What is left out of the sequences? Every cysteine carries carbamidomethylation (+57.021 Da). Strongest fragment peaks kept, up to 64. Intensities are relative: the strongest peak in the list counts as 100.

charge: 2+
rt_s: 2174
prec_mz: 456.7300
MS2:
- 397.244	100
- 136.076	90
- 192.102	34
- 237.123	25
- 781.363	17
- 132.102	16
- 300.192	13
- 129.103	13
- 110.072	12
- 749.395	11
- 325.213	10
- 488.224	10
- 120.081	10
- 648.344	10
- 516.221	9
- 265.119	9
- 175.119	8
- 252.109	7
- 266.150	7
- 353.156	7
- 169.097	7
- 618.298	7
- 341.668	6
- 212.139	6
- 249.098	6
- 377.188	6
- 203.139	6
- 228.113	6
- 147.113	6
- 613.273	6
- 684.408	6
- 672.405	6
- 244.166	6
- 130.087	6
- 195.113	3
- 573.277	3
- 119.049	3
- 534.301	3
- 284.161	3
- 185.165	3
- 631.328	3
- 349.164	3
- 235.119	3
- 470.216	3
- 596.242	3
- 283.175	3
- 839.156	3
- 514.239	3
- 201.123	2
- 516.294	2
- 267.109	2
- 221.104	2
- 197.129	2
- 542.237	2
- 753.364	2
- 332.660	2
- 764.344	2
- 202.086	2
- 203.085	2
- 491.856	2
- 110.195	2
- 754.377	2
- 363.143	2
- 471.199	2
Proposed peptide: YTNHPPAL (confident)
Share of listed intensity explained: 65%
Cleavages seen: 7 of 7
Neutral mass: 911.445 Da
Fragment matches: 132.102 = y1; 203.139 = y2; 300.192 = y3; 397.244 = y4; 534.301 = y5; 648.344 = y6; 749.395 = y7; 265.119 = b2; 516.221 = b4; 613.273 = b5; 781.363 = b7; 596.242 = b5-NH3; 237.123 = a2; 488.224 = a4; 753.364 = a7; 169.097 = int(PA); 195.113 = int(PP); 235.119 = int(HP); 252.109 = int(NH); 266.150 = int(PPA); 349.164 = int(NHP); 353.156 = int(TNH); 110.072 = imm H; 136.076 = imm Y

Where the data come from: The sample under study is from Homo sapiens. The technique used to fragment the peptides was HCD.